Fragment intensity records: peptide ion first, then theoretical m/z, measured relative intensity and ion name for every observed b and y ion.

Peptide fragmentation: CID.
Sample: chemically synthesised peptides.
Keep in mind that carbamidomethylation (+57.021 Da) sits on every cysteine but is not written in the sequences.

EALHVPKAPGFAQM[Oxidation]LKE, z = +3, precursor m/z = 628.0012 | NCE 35
201.09:1 "b2"
226.12:3 "b4^2+"
268.64:2 "y4^2+"
276.16:8 "y2"
314.17:4 "b3"
324.18:1 "b6^2+"
368.19:2 "y6^2+"
388.23:2 "b7^2+"
389.24:3 "y3"
423.75:9 "b8^2+"
441.72:2 "y7^2+"
451.23:36 "b4"
470.23:2 "y8^2+"
472.27:5 "b9^2+"
500.78:100 "b10^2+"
518.76:73 "y9^2+"
536.27:7 "y4"
550.30:53 "b5"
554.28:31 "y10^2+"
574.32:5 "b11^2+"
609.84:29 "b12^2+"
647.35:6 "b6"
664.33:7 "y5"
666.85:53 "y12^2+"
673.86:6 "b13^2+"
716.39:36 "y13^2+"
735.37:11 "y6"
747.38:14 "b14^2+"
775.45:9 "b7"
784.92:46 "y14^2+"
803.92:36 "b15^2+"
841.46:3 "y15^2+"
846.48:14 "b8"
867.97:17 "b16^2+"
876.98:3 "y16^2+"
882.44:3 "y7"
939.46:7 "y8"
1000.56:19 "b10"
1036.51:15 "y9"
1107.55:4 "y10"
1332.70:5 "y12"

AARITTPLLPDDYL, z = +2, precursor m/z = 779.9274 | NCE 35
513.31:3 "b5"
614.36:16 "b6"
622.27:80 "y5"
632.85:2 "b12^2+"
714.38:15 "b13^2+"
735.36:10 "y6"
824.50:11 "b8"
937.58:100 "b9"
945.49:17 "y8"
1046.54:4 "y9"
1264.69:2 "b12"

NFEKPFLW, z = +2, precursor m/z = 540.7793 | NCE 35
205.10:47 "y1"
262.12:37 "b2"
318.18:13 "y2"
382.19:2 "b6^2+"
391.16:21 "b3"
410.22:4 "y6^2+"
438.73:19 "b7^2+"
465.25:4 "y3"
483.76:45 "y7^2+"
519.26:10 "b4"
562.30:17 "y4"
616.31:2 "b5"
690.40:27 "y5"
763.38:11 "b6"
819.44:100 "y6"
876.46:91 "b7"
966.51:1 "y7"

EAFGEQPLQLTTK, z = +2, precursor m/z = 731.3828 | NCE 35
248.16:3 "y2"
348.16:2 "b3"
349.21:11 "y3"
400.75:1 "y7^2+"
405.18:2 "b4"
462.29:28 "y4"
464.78:1 "y8^2+"
534.22:7 "b5"
557.81:3 "y10^2+"
590.35:11 "y5"
631.34:52 "y11^2+"
662.28:18 "b6"
666.86:2 "y12^2+"
703.43:3 "y6"
800.49:100 "y7"
872.41:3 "b8"
928.55:35 "y8"
1000.47:8 "b9"
1057.59:6 "y9"
1113.56:7 "b10"
1114.61:20 "y10"
1214.61:3 "b11"
1261.68:2 "y11"

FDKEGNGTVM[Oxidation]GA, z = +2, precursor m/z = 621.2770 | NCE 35
263.10:7 "b2"
294.11:30 "y3"
391.20:5 "b3"
393.18:12 "y4"
474.72:2 "b9^2+"
490.23:14 "y10^2+"
494.23:11 "y5"
520.24:34 "b4"
547.74:11 "y11^2+"
548.24:25 "b10^2+"
551.25:21 "y6"
577.26:100 "b5"
665.29:11 "y7"
691.30:23 "b6"
722.31:18 "y8"
748.33:9 "b7"
849.37:14 "b8"
851.36:16 "y9"
948.44:41 "b9"
979.45:23 "y10"
1094.48:5 "y11"
1095.48:5 "b10"

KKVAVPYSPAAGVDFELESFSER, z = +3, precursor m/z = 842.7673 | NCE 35
304.16:3 "y2"
356.27:4 "b3"
391.19:15 "y3"
393.75:1 "b7^2+"
427.30:4 "b4"
437.26:2 "b8^2+"
485.79:2 "b9^2+"
498.74:3 "y8^2+"
521.31:4 "b10^2+"
526.37:51 "b5"
538.26:20 "y4"
556.83:14 "b11^2+"
572.27:2 "y9^2+"
585.34:13 "b12^2+"
623.42:3 "b6"
625.29:59 "y5"
629.78:2 "y10^2+"
634.87:52 "b13^2+"
679.32:2 "y11^2+"
692.39:48 "b14^2+"
707.83:3 "y12^2+"
743.35:17 "y13^2+"
754.34:61 "y6"
765.92:25 "b15^2+"
778.86:3 "y14^2+"
786.49:9 "b7"
827.39:31 "y15^2+"
830.44:40 "b16^2+"
867.42:57 "y7"
870.91:6 "y16^2+"
873.52:22 "b8"
886.98:66 "b17^2+"
951.50:77 "b18^2+"
952.44:26 "y17^2+"
970.57:2 "b9"
995.02:32 "b19^2+"
996.46:48 "y8"
1000.97:100 "y18^2+"
1041.61:9 "b10"
1050.50:6 "y19^2+"
1068.55:30 "b20^2+"
1086.02:2 "y20^2+"
1112.65:22 "b11"
1135.55:4 "y21^2+"
1143.53:39 "y9"
1169.67:6 "b12"
1176.59:10 "b22^2+"
1199.60:6 "y22^2+"
1258.56:55 "y10"
1268.74:5 "b13"
1357.63:5 "y11"
1383.76:3 "b14"
1414.65:13 "y12"
1485.69:4 "y13"
1653.78:2 "y15"

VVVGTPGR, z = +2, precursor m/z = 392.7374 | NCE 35
175.12:3 "y1"
199.14:45 "b2"
293.67:7 "y6^2+"
298.21:13 "b3"
329.19:7 "y3"
343.20:2 "y7^2+"
355.23:4 "b4"
430.24:5 "y4"
456.28:5 "b5"
487.26:27 "y5"
586.33:100 "y6"
610.36:1 "b7"

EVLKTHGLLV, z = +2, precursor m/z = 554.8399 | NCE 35
229.12:7 "b2"
231.17:15 "y2"
269.67:1 "y5^2+"
286.18:1 "b5^2+"
342.20:3 "b3"
383.22:3 "b7^2+"
384.24:2 "y7^2+"
401.28:4 "y4"
439.76:14 "b8^2+"
440.78:18 "y8^2+"
470.30:3 "b4"
490.32:5 "y9^2+"
496.30:100 "b9^2+"
538.33:10 "y5"
571.34:2 "b5"
639.38:9 "y6"
708.40:9 "b6"
765.43:4 "b7"
767.48:13 "y7"
878.51:23 "b8"
880.56:18 "y8"
991.59:3 "b9"

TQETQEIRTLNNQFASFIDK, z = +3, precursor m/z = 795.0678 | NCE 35
230.11:2 "b2"
262.14:2 "y2"
359.16:4 "b3"
375.22:2 "y3"
460.20:4 "b4"
493.75:2 "b8^2+"
522.29:2 "y4"
535.27:5 "y9^2+"
544.27:5 "b9^2+"
588.26:2 "b5"
592.29:8 "y10^2+"
600.81:4 "b10^2+"
609.32:8 "y5"
648.83:3 "y11^2+"
657.84:4 "b11^2+"
680.36:11 "y6"
699.36:5 "y12^2+"
714.86:3 "b12^2+"
717.30:4 "b6"
777.41:43 "y13^2+"
778.89:13 "b13^2+"
827.43:15 "y7"
830.39:5 "b7"
833.95:17 "y14^2+"
852.42:6 "b14^2+"
887.94:3 "b15^2+"
898.47:12 "y15^2+"
931.46:3 "b16^2+"
955.49:6 "y8"
962.50:14 "y16^2+"
986.49:3 "b8"
1004.99:6 "b17^2+"
1013.02:42 "y17^2+"
1061.53:5 "b18^2+"
1069.53:20 "y9"
1077.54:100 "y18^2+"
1087.54:1 "b9"
1119.05:2 "b19^2+"
1183.57:15 "y10"
1200.62:4 "b10"

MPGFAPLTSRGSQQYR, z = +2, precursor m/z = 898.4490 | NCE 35
286.12:2 "b3"
338.18:4 "y2"
433.19:9 "b4"
466.24:7 "y3"
504.23:21 "b5"
541.77:2 "y9^2+"
594.30:7 "y4"
646.84:41 "y11^2+"
681.33:7 "y5"
682.36:25 "y12^2+"
714.36:7 "b7"
729.86:9 "b14^2+"
738.35:59 "y6"
755.89:18 "y13^2+"
784.40:100 "y14^2+"
811.39:7 "b15^2+"
815.41:7 "b8"
832.93:50 "y15^2+"
981.49:9 "y8"
1058.55:30 "b10"
1082.53:4 "y9"
1115.57:4 "b11"
1195.62:2 "y10"
1202.60:5 "b12"
1292.67:11 "y11"
1330.66:11 "b13"
1458.72:9 "b14"
1567.80:2 "y14"
1621.78:36 "b15"

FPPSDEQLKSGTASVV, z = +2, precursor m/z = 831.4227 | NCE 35
245.13:4 "b2"
304.19:1 "y3"
342.18:2 "b3"
375.22:1 "y4"
429.21:4 "b4"
476.27:1 "y5"
533.29:5 "y6"
544.24:14 "b5"
565.28:2 "b10^2+"
593.79:3 "b11^2+"
617.32:5 "y12^2+"
620.33:7 "y7"
644.31:5 "b12^2+"
660.84:6 "y13^2+"
673.28:19 "b6"
679.83:7 "b13^2+"
709.36:34 "y14^2+"
723.35:22 "b14^2+"
748.42:40 "y8"
757.89:100 "y15^2+"
772.88:56 "b15^2+"
801.34:18 "b7"
861.50:12 "y9"
914.43:48 "b8"
989.56:12 "y10"
1042.52:27 "b9"
1118.61:17 "y11"
1129.55:8 "b10"
1186.57:6 "b11"
1233.63:5 "y12"
1287.62:6 "b12"
1320.66:5 "y13"
1358.66:9 "b13"
1417.72:65 "y14"
1445.69:3 "b14"

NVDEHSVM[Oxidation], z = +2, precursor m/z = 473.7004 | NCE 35
166.05:12 "y1"
214.12:28 "b2"
329.15:2 "b3"
352.15:2 "y3"
367.14:1 "y6^2+"
416.68:8 "y7^2+"
458.19:3 "b4"
489.21:1 "y4"
595.25:2 "b5"
618.26:5 "y5"
733.28:100 "y6"
781.35:26 "b7"

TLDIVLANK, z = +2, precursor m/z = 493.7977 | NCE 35
147.11:3 "y1"
215.14:31 "b2"
261.16:5 "y2"
272.68:4 "y5^2+"
329.22:4 "y6^2+"
330.17:22 "b3"
332.19:9 "y3"
386.73:4 "y7^2+"
443.25:13 "b4"
445.28:16 "y4"
542.32:10 "b5"
544.35:26 "y5"
655.40:8 "b6"
657.43:13 "y6"
726.44:4 "b7"
772.46:100 "y7"
840.48:8 "b8"

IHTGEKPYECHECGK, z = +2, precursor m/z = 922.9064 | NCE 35
352.20:8 "b3"
364.16:13 "y3"
493.21:10 "y4"
538.26:24 "b5"
630.27:14 "y5"
654.28:6 "y10^2+"
666.36:27 "b6"
676.81:3 "b11^2+"
741.33:12 "b12^2+"
747.31:9 "y12^2+"
763.41:11 "b7"
790.30:27 "y6"
797.83:22 "y13^2+"
821.34:20 "b13^2+"
849.85:11 "b14^2+"
866.36:34 "y14^2+"
1055.52:16 "b9"
1082.40:6 "y8"
1179.46:100 "y9"
1215.55:11 "b10"
1307.55:18 "y10"
1352.61:16 "b11"
1436.59:7 "y11"
1481.65:19 "b12"
1493.61:23 "y12"
1594.66:28 "y13"
1641.68:2 "b13"
1698.70:2 "b14"